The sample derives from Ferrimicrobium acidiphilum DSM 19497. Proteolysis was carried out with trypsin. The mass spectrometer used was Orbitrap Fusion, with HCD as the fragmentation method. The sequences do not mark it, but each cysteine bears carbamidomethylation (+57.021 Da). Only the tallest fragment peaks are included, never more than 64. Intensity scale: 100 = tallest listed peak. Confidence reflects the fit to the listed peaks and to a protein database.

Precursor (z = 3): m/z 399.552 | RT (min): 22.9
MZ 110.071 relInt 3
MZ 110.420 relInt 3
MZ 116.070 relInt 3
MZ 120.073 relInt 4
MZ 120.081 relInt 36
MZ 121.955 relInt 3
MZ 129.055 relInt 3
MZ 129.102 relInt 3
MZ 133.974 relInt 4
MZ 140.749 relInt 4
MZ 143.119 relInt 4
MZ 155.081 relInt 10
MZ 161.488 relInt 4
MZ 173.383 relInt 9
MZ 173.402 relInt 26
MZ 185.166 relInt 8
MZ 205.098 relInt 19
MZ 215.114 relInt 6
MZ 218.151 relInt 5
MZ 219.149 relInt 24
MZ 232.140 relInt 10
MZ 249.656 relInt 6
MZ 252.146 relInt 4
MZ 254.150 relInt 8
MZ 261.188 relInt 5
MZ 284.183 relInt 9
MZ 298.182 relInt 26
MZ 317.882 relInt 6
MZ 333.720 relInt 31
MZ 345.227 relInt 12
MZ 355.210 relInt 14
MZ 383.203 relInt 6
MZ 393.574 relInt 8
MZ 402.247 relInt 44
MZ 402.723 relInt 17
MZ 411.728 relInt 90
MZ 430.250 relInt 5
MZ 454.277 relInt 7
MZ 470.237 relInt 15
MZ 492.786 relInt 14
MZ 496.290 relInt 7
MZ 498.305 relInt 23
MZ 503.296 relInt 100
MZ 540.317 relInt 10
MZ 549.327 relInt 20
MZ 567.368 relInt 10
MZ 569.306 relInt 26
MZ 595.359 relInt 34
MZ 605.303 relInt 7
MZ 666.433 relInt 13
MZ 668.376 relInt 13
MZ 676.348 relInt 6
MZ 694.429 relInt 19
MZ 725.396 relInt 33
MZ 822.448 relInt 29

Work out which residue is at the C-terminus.
The residue is lysine (K).

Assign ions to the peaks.
218.151 → y(2) +AK
355.210 → y(3) +H
470.237 → y(4) +D
569.306 → y(5) +V
668.376 → y(6) +V
725.396 → y(7) +G
822.448 → y(8) +P
411.728 → y(8)++
129.102 → y(1)-H2O
402.723 → y(8)-H2O++
219.149 → a(2)
254.150 → internal PGV
605.303 → internal PGVVDH
110.071 → imm. H
120.081 → imm. F

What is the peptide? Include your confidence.
VFGAPGVVDHAK, 0.99

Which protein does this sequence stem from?
Glucokinase (glkA, A0A0D8FYT2), residues 59 to 70.

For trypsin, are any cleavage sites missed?
Zero.